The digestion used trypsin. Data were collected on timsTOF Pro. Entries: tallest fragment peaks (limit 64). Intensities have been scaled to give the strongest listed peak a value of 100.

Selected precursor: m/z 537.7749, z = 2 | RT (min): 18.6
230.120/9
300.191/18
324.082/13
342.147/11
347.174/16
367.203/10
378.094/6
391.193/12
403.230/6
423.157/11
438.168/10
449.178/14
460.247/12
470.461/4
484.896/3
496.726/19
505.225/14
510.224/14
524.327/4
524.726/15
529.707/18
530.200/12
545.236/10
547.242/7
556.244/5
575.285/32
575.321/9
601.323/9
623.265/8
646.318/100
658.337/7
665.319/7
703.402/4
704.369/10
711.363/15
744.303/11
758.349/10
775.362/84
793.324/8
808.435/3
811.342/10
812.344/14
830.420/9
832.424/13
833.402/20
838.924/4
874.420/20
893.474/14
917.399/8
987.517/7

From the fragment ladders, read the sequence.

The uncharged mass of the precursor at m/z 537.7749 (2+) is 1073.535 Da.

y series (read from the C-terminus; start 19.018, water plus a proton):
y? 403.230: +384.212 = a gap (residues unknown)
y? 460.247: +57.017 = G
y? 575.285: +115.038 = tentatively D
y? 646.318: +71.033 = A
y? 775.362: +129.044 = E
y? 874.420: +99.058 = V
y? 987.517: +113.097 = L/I
From the last y ion to the intact peptide (MH+): 87.03 = S

Sequence with mass gaps: SLVEA<115.038>G<384.212>. Mass does not tell L from I, so L stands for either.

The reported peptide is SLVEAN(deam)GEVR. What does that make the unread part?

N(deam) accounts for the 115.038 gap (calc. 115.027).
EVR accounts for the 384.212 gap (calc. 384.212).
The whole peptide comes to 1073.535 Da, against 1073.535 measured.

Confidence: 99%
Peak annotations: 300.191 is b3, 403.230 is y3, 460.247 is y4, 575.285 is y5, 646.318 is y6, 775.362 is y7, 874.420 is y8, 987.517 is y9